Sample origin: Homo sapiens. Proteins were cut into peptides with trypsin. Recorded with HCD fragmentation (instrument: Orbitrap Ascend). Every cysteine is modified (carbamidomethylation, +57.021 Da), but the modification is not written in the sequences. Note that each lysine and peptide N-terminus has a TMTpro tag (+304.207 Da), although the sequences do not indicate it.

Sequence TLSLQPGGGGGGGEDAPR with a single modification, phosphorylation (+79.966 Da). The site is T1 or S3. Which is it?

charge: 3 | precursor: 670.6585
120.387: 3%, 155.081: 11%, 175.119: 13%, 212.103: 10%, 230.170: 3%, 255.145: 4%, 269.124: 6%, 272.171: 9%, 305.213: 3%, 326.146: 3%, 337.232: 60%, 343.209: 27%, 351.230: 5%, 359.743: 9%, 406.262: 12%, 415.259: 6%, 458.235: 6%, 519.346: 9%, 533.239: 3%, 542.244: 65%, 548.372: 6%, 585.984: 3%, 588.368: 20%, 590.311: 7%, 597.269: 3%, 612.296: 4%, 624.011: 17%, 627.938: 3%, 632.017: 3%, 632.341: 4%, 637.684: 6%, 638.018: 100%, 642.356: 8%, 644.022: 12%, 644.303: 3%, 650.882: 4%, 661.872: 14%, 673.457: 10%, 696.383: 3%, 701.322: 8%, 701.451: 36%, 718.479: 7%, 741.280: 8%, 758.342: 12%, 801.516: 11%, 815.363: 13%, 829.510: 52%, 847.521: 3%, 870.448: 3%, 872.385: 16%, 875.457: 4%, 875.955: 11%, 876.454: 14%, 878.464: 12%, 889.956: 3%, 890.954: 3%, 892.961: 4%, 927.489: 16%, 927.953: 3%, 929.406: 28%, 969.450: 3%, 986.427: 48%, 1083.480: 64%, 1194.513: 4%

The ions b(1) at 406.262 and b(2) at 519.346 fit S3 and not T1. The peptide is TLS[Phospho]LQPGGGGGGGEDAPR, with the modification on S3.

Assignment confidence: very strong, 99%
Marked peaks: 155.081 (internal-PG); 175.119 (y(1)); 212.103 (internal-PGG); 255.145 (y(2)-NH3); 269.124 (internal-PGGG); 272.171 (y(2)); 305.213 (whole tag); 326.146 (internal-PGGGG); 343.209 (y(3)); 406.262 (b(1)); 458.235 (y(4)); 519.346 (b(2)); 533.239 (y(13)-H2O++); 542.244 (y(13)++); 588.368 (b(3)-H3PO4); 597.269 (y(14)-H2O++); 644.303 (y(6)); 701.322 (y(7)); 701.451 (b(4)-H3PO4); 758.342 (y(8)); 815.363 (y(9)); 829.510 (b(5)-H3PO4); 872.385 (y(10)); 927.489 (b(5)); 929.406 (y(11)); 986.427 (y(12)); 1083.480 (y(13)); 1194.513 (y(14)-NH3)